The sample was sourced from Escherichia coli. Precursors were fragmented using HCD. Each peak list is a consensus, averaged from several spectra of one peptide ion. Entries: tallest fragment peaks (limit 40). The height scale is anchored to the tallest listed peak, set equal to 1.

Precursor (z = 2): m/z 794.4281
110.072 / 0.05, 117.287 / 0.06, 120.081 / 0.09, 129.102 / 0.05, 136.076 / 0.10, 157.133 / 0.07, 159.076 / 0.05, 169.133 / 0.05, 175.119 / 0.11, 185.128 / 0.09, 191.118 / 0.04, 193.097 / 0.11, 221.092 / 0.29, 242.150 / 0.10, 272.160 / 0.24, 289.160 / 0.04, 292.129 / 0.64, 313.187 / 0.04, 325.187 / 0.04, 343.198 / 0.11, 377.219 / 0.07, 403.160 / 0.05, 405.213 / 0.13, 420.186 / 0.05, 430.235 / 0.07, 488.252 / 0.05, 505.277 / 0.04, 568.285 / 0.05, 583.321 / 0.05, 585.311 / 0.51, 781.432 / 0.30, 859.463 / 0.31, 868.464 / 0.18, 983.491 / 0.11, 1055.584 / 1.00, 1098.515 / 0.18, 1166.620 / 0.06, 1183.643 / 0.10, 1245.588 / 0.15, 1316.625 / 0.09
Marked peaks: immonium Y (136.08), internal AL-CO (157.13), internal AS (159.08), y1+ (175.12), internal AL (185.13), a2+ (193.10), b2+ (221.09), internal LQ (242.15), internal ASI (272.16), b3+ (292.13), internal ALQ (313.19), internal QPV (325.19), a4+ (377.22), b4+ (405.21), y8++ (430.24), y11-H2O++ (583.32), y8+ (859.46), y10+ (1055.58), y11-NH3+ (1166.62), y11+ (1183.64)
Proposed peptide: GYALQPVPSTQASIR (confidence 90%)
Formula: C70H114N20O22
Intensity explained: 62%
Bonds covered: 6 of 14
Stretches of unproven order: G1-Y2, P6-V7, P8-I14